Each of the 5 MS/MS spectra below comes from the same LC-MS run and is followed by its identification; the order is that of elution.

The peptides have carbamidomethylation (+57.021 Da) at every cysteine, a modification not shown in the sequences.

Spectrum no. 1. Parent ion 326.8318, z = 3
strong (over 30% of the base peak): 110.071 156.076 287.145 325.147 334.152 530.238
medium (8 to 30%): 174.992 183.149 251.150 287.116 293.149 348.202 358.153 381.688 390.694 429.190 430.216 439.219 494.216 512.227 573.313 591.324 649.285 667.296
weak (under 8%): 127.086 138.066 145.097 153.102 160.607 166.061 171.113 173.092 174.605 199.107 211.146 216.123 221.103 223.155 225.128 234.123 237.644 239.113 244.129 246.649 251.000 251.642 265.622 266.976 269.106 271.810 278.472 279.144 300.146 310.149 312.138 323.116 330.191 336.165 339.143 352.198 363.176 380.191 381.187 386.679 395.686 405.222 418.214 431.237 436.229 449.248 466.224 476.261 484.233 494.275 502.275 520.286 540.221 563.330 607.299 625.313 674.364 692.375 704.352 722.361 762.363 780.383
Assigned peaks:
156.076  y1
287.116  y2
358.153  y3
429.190  y4
530.238  y5
265.622  y5 2+
667.296  y6
334.152  y6 2+
780.383  y7
390.694  y7 2+
439.219  y8 2+
293.149  y8 3+
199.107  b2
449.248  b4
225.128  b4 2+
692.375  b7
138.066  y1-H2O
269.106  y2-H2O
512.227  y5-H2O
649.285  y6-H2O
325.147  y6-H2O 2+
762.363  y7-H2O
381.688  y7-H2O 2+
430.216  y8-H2O 2+
431.237  b4-H2O
216.123  b4-H2O 2+
674.364  b7-H2O
171.113  a2
145.097  int TA-CO
173.092  int TA
221.103  int HT-H2O
223.155  int LH-CO
239.113  int HT
244.129  int TAA
251.150  int LH
310.149  int HTA
348.202  int PLH
352.198  int LHT
381.187  int HTAA
520.286  int PLHTA
591.324  int PLHTAA
110.071  H immonium
Suggested sequence: TPLHTAAMH
Assignment confidence: 0.99

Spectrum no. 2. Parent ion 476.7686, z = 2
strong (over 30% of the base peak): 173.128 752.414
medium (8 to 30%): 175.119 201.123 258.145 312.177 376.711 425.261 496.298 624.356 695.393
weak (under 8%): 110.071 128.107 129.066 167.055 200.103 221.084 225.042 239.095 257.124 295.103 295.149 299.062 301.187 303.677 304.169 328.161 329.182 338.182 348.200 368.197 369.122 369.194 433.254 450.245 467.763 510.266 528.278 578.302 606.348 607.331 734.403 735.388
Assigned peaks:
175.119  y1
312.177  y2
425.261  y3
496.298  y4
624.356  y5
695.393  y6
348.200  y6 2+
752.414  y7
376.711  y7 2+
433.254  y8 2+
201.123  b2
258.145  b3
329.182  b4
528.278  b6
295.149  y2-NH3
607.331  y5-NH3
304.169  y5-NH3 2+
735.388  y7-NH3
368.197  y7-NH3 2+
510.266  b6-H2O
173.128  a2
301.187  a4
467.763  precursor-H2O 2+
129.066  int GA
200.103  int AQ
257.124  int GAQ
328.161  int GAQA
450.245  int QALH
110.071  H immonium
Suggested sequence: SLGAQALHR
Assignment confidence: 0.99

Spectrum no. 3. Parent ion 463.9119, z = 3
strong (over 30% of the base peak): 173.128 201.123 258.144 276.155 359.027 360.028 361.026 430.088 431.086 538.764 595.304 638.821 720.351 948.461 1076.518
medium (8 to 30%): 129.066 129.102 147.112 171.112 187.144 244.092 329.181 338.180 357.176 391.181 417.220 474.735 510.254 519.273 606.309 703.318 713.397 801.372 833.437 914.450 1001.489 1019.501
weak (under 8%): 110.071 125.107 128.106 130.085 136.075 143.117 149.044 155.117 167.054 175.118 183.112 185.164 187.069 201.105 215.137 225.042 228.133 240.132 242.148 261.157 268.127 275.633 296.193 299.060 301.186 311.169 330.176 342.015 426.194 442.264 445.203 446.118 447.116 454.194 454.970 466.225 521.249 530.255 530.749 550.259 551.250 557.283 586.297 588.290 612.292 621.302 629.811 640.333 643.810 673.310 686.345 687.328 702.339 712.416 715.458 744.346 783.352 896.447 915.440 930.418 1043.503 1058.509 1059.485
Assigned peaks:
147.112  y1
276.155  y2
391.181  y3
519.273  y4
606.309  y5
720.351  y6
833.437  y7
417.220  y7 2+
948.461  y8
474.735  y8 2+
1019.501  y9
510.254  y9 2+
1076.518  y10
538.764  y10 2+
595.304  y11 2+
638.821  y12 2+
201.123  b2
442.264  b5
129.102  y1-H2O
130.085  y1-NH3
258.144  y2-H2O
702.339  y6-H2O
703.318  y6-NH3
466.225  y8-NH3 2+
1001.489  y9-H2O
1058.509  y10-H2O
1059.485  y10-NH3
530.255  y10-NH3 2+
586.297  y11-H2O 2+
629.811  y12-H2O 2+
183.112  b2-H2O
296.193  b3-H2O
173.128  a2
129.066  int GA
143.117  int LG-CO
171.112  int LG
187.069  int AD
228.133  int IN
242.148  int LGA
244.092  int GAD
329.181  int SLGA
330.176  int NSK
357.176  int LGAD
445.203  int NSKD
Suggested sequence: LSLGADINSKDEK
Assignment confidence: 0.99

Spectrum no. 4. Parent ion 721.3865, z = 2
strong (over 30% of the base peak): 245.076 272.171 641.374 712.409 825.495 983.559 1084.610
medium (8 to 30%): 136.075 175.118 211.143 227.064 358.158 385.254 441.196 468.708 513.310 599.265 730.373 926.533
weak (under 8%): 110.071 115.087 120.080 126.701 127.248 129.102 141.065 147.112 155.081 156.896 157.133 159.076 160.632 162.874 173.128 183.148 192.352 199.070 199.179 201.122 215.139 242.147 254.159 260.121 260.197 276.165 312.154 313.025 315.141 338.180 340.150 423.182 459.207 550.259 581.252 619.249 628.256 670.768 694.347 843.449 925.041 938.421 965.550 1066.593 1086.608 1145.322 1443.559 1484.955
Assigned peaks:
175.118  y1
272.171  y2
385.254  y3
513.310  y4
641.374  y5
712.409  y6
825.495  y7
926.533  y8
983.559  y9
1084.610  y10
245.076  b2
358.158  b3
459.207  b4
730.373  b7
254.159  y2-H2O
965.550  y9-H2O
1066.593  y10-H2O
227.064  b2-H2O
340.150  b3-H2O
441.196  b4-H2O
599.265  b6-H2O
141.065  int TG-H2O
159.076  int TG
183.148  int LP-CO
211.143  int LP
215.139  int IT
242.147  int QL
260.121  int TGT
Suggested sequence: EDITGTLAQQLPR
Assignment confidence: 0.99

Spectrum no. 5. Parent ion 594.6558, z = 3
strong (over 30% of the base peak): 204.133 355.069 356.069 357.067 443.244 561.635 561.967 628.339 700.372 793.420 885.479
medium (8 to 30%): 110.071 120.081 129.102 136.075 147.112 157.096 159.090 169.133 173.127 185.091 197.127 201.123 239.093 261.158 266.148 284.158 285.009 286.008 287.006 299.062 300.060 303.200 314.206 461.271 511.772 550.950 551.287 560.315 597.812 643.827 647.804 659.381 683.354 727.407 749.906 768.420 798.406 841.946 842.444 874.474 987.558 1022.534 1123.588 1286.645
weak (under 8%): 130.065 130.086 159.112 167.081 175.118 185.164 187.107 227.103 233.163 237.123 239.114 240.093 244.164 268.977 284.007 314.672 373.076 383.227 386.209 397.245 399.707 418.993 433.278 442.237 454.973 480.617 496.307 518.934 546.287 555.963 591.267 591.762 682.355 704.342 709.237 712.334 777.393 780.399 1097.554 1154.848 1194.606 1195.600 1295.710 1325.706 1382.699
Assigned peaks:
147.112  y1
204.133  y2
303.200  y3
560.315  y5
885.479  y8
443.244  y8 2+
1022.534  y9
511.772  y9 2+
1286.645  y11
643.827  y11 2+
700.372  y12 2+
749.906  y13 2+
793.420  y14 2+
841.946  y15 2+
561.635  y15 3+
197.127  b2
284.158  b3
383.227  b4
496.307  b5
659.381  b6
1123.588  b10
129.102  y1-H2O
130.086  y1-NH3
187.107  y2-NH3
386.209  y7-NH3 2+
1382.699  y12-NH3
266.148  b3-H2O
169.133  a2
397.245  int PSVI
682.355  int PEVAWV
110.071  H immonium
136.075  Y immonium
159.090  W immonium
561.967  y15 3+ 13C
842.444  y15 2+ 13C
Suggested sequence: VPSVIYTHPEVAWVGK
Assignment confidence: 0.99

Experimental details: Organism: Homo sapiens. The peptide ions were fragmented by HCD.